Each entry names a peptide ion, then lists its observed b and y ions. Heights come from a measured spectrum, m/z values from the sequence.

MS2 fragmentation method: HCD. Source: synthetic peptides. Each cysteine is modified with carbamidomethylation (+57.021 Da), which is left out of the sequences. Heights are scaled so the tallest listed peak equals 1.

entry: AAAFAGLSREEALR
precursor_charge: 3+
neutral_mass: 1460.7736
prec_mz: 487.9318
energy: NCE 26
ions:
  143.081: 0.211  # b2+
  175.119: 0.019  # y1+
  214.119: 0.110  # b3+
  359.240: 0.011  # y3+
  361.187: 0.031  # b4+
  430.733: 0.026  # y7++
  432.224: 0.012  # b5+
  487.275: 0.030  # y8++
  488.283: 0.026  # y4+
  515.786: 0.356  # y9++
  551.304: 0.633  # y10++
  602.330: 0.002  # b7+
  617.325: 0.008  # y5+
  624.838: 0.591  # y11++
  660.357: 1.000  # y12++
  695.875: 0.132  # y13++

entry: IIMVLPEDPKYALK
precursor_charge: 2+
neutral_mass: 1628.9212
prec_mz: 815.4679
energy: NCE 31
ions:
  147.113: 0.037  # y1+
  227.175: 0.436  # b2+
  260.197: 0.010  # y2+
  331.234: 0.010  # y3+
  358.216: 0.491  # b3+
  457.284: 0.372  # b4+
  494.297: 0.027  # y4+
  530.787: 0.167  # y9++
  570.368: 0.039  # b5+
  587.329: 0.094  # y10++
  702.384: 0.038  # y12++
  719.445: 0.508  # y6+
  758.926: 0.009  # y13++
  834.472: 0.047  # y7+
  963.515: 0.037  # y8+
  1060.567: 1.000  # y9+
  1173.651: 0.286  # y10+
  1272.720: 0.092  # y11+
  1403.760: 0.073  # y12+

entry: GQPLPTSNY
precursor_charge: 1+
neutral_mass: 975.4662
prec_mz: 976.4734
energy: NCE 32
ions:
  186.087: 0.205  # b2+
  283.140: 0.179  # b3+
  296.124: 0.033  # y2+
  383.156: 0.100  # y3+
  396.224: 0.054  # b4+
  484.204: 0.041  # y4+
  493.277: 0.010  # b5+
  581.257: 1.000  # y5+
  594.325: 0.010  # b6+
  681.357: 0.013  # b7+
  694.341: 0.037  # y6+
  791.393: 0.208  # y7+

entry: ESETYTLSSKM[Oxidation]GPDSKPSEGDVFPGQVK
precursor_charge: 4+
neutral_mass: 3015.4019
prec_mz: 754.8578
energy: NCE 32
ions:
  147.113: 0.160  # y1+
  216.134: 0.141  # y4++
  217.082: 0.573  # b2+
  246.181: 0.107  # y2+
  264.661: 0.157  # y5++
  338.195: 0.073  # y6++
  346.124: 0.131  # b3+
  431.261: 0.085  # y4+
  447.172: 0.058  # b4+
  528.314: 1.000  # y5+
  630.317: 0.361  # y12++
  673.667: 0.085  # y19+++
  675.382: 0.296  # y6+
  694.364: 0.056  # y13++
  702.677: 0.085  # y20+++
  731.688: 0.201  # y21+++
  737.880: 0.169  # y14++
  769.383: 0.180  # y22+++
  803.065: 0.258  # y23+++
  843.920: 0.072  # y16++
  857.420: 0.146  # y24+++
  872.431: 0.209  # y17++
  889.478: 0.058  # y8+
  891.102: 0.067  # y25+++
  934.116: 0.094  # y26+++
  945.949: 0.095  # y18++
  1009.996: 0.065  # y19++
  1053.512: 0.069  # y20++
  1075.542: 0.061  # y10+
  1097.028: 0.086  # y21++
  1153.570: 0.063  # y22++
  1162.574: 0.085  # y11+
  1259.627: 0.345  # y12+

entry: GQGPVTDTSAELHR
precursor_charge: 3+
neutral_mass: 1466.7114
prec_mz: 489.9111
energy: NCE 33
ions:
  175.119: 0.734  # y1+
  186.087: 1.000  # b2+
  213.135: 0.064  # y3++
  243.109: 0.245  # b3+
  312.178: 0.392  # y2+
  313.174: 0.195  # y5++
  356.690: 0.136  # y6++
  407.214: 0.231  # y7++
  425.262: 0.516  # y3+
  464.728: 0.228  # y8++
  515.252: 0.872  # y9++
  554.305: 0.529  # y4+
  564.786: 0.245  # y10++
  613.312: 0.468  # y11++
  625.342: 0.604  # y5+
  641.823: 0.828  # y12++
  813.421: 0.530  # y7+
  928.448: 0.504  # y8+
  1029.496: 0.901  # y9+
  1128.564: 0.154  # y10+

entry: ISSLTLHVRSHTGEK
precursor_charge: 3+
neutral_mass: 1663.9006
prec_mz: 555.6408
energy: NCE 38
ions:
  147.113: 0.737  # y1+
  201.123: 0.521  # b2+
  276.155: 0.114  # y2+
  333.177: 0.337  # y3+
  434.225: 0.345  # y4+
  525.776: 0.525  # y9++
  571.283: 0.109  # y5+
  582.318: 0.305  # y10++
  632.841: 0.463  # y11++
  658.315: 0.128  # y6+
  689.383: 0.358  # y12++
  732.900: 0.538  # y13++
  776.416: 1.000  # y14++
  814.417: 0.351  # y7+
  913.485: 0.343  # y8+
  1050.544: 0.438  # y9+
  1163.628: 0.171  # y10+
  1264.676: 0.213  # y11+

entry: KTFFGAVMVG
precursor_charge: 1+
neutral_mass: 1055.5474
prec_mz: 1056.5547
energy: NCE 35
ions:
  230.150: 0.150  # b2+
  306.148: 0.066  # y3+
  377.218: 0.135  # b3+
  581.308: 0.163  # b5+
  652.345: 0.829  # b6+
  751.414: 1.000  # b7+
  882.454: 0.594  # b8+
  981.523: 0.273  # b9+

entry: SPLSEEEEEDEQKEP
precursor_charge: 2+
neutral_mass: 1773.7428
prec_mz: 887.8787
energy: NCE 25
ions:
  116.071: 0.098  # y1+
  185.092: 0.063  # b2+
  245.113: 0.035  # y2+
  298.176: 0.105  # b3+
  373.208: 0.077  # y3+
  385.208: 0.058  # b4+
  501.267: 0.033  # y4+
  514.251: 0.049  # b5+
  643.293: 0.067  # b6+
  745.336: 0.031  # y6+
  765.826: 0.039  # b13++
  772.336: 0.059  # b7+
  795.836: 0.008  # y13++
  830.347: 1.000  # b14++
  844.363: 0.028  # y14++
  874.379: 0.028  # y7+
  901.379: 0.046  # b8+
  1003.421: 0.030  # y8+
  1030.421: 0.054  # b9+
  1132.464: 0.026  # y9+
  1145.448: 0.045  # b10+
  1261.507: 0.041  # y10+
  1274.491: 0.058  # b11+
  1390.549: 0.030  # y11+
  1402.549: 0.070  # b12+
  1477.581: 0.056  # y12+
  1530.644: 0.030  # b13+
  1590.665: 0.013  # y13+
  1659.687: 0.040  # b14+

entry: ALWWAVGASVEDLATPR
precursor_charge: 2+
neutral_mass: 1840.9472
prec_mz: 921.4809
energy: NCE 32
ions:
  175.119: 0.076  # y1+
  185.128: 0.057  # b2+
  272.172: 0.137  # y2+
  371.208: 0.227  # b3+
  373.219: 0.113  # y3+
  444.257: 0.050  # y4+
  628.324: 0.147  # b5+
  672.367: 0.086  # y6+
  727.393: 0.059  # b6+
  801.410: 0.115  # y7+
  855.451: 0.014  # b8+
  900.479: 0.119  # y8+
  987.511: 0.306  # y9+
  1058.548: 0.192  # y10+
  1115.569: 1.000  # y11+
  1214.638: 0.540  # y12+
  1285.675: 0.410  # y13+
  1471.754: 0.151  # y14+

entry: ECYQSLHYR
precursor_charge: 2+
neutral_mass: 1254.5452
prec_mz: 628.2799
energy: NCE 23
ions:
  175.119: 0.216  # y1+
  290.081: 0.664  # b2+
  338.182: 0.632  # y2+
  402.212: 0.056  # y6++
  453.144: 0.137  # b3+
  475.241: 0.758  # y3+
  483.743: 0.430  # y7++
  563.759: 0.589  # y8++
  581.202: 0.139  # b4+
  588.325: 0.289  # y4+
  668.234: 0.059  # b5+
  675.357: 0.970  # y5+
  781.319: 0.047  # b6+
  803.416: 0.686  # y6+
  918.377: 0.368  # b7+
  966.479: 1.000  # y7+
  1081.441: 0.133  # b8+

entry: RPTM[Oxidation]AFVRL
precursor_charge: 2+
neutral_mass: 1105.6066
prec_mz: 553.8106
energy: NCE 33
ions:
  132.102: 0.250  # y1+
  254.161: 0.211  # b2+
  287.144: 0.103  # b5++
  288.203: 0.126  # y2+
  355.209: 0.072  # b3+
  360.679: 0.159  # b6++
  387.271: 0.078  # y3+
  410.213: 0.057  # b7++
  475.760: 0.320  # y8++
  488.263: 1.000  # b8++
  502.244: 0.064  # b4+
  534.340: 0.131  # y4+
  573.281: 0.541  # b5+
  605.377: 0.306  # y5+
  720.350: 0.810  # b6+
  752.412: 0.074  # y6+
  819.418: 0.582  # b7+
  853.460: 0.105  # y7+
  950.513: 0.476  # y8+

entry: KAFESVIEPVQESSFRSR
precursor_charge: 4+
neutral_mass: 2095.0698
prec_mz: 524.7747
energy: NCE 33
ions:
  175.119: 0.124  # y1+
  200.139: 0.013  # b2+
  262.151: 0.021  # y2+
  326.680: 0.008  # y5++
  331.679: 0.005  # b6++
  347.208: 0.017  # b3+
  365.856: 0.004  # y9+++
  370.196: 0.057  # y6++
  388.221: 0.005  # b7++
  398.207: 0.212  # y10+++
  418.252: 0.006  # y3+
  434.717: 0.066  # y7++
  452.742: 0.008  # b8++
  476.250: 0.025  # b4+
  498.746: 0.292  # y8++
  501.269: 0.011  # b9++
  548.281: 0.170  # y9++
  563.282: 0.068  # b5+
  596.807: 1.000  # y10++
  614.832: 0.008  # b11++
  641.327: 0.004  # b17+++
  661.328: 0.208  # y11++
  662.351: 0.268  # b6+
  679.354: 0.008  # b12++
  717.870: 0.077  # y12++
  739.385: 0.019  # y6+
  775.435: 0.083  # b7+
  868.427: 0.005  # y7+
  904.477: 0.020  # b8+
  996.486: 0.008  # y8+

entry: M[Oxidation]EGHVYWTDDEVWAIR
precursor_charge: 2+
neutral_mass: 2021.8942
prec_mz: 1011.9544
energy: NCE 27
ions:
  175.119: 0.131  # y1+
  471.166: 0.381  # b4+
  545.319: 0.066  # y4+
  570.234: 0.439  # b5+
  733.297: 0.189  # b6+
  773.430: 0.125  # y6+
  845.405: 0.076  # y13++
  873.915: 0.181  # y14++
  888.457: 0.176  # y7+
  938.437: 0.046  # y15++
  1104.532: 0.373  # y9+
  1290.611: 0.518  # y10+
  1453.675: 1.000  # y11+
  1552.743: 0.272  # y12+

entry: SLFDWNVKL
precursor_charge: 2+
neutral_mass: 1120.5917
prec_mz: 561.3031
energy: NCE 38
ions:
  132.102: 0.309  # y1+
  201.123: 0.900  # b2+
  260.197: 1.000  # y2+
  359.265: 0.297  # y3+
  463.219: 0.070  # b4+
  473.308: 0.236  # y4+
  659.388: 0.440  # y5+
  774.414: 0.437  # y6+
  921.483: 0.538  # y7+